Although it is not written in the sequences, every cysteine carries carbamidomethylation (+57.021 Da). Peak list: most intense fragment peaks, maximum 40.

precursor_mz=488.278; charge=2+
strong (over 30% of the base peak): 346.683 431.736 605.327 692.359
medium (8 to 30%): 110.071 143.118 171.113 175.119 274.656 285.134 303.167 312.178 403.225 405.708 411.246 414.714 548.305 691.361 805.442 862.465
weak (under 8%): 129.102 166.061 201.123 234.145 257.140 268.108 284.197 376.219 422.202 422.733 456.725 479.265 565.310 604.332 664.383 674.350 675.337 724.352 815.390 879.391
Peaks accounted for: 110.071 imm. H; 143.118 a2; 171.113 b2; 175.119 y1; 201.123 int IS; 274.656 y4++; 284.197 b3; 303.167 y5++; 312.178 y2; 346.683 y6++; 403.225 y7++; 411.246 y3; 422.733 y8-H2O++; 431.736 y8++; 548.305 y4; 565.310 b6; 605.327 y5; 664.383 b7; 674.350 y6-H2O; 675.337 y6-NH3; 692.359 y6; 805.442 y7; 862.465 y8
Plausible peptides:
  LGISGHVHR | 0.99
Modified residues: none | Chemical formula: C42H70N16O11 | Bonds covered: 8 of 8 | Order not shown by the fragments: none

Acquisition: The experiment used HCD for fragmentation. Sample: chemically synthesised peptides.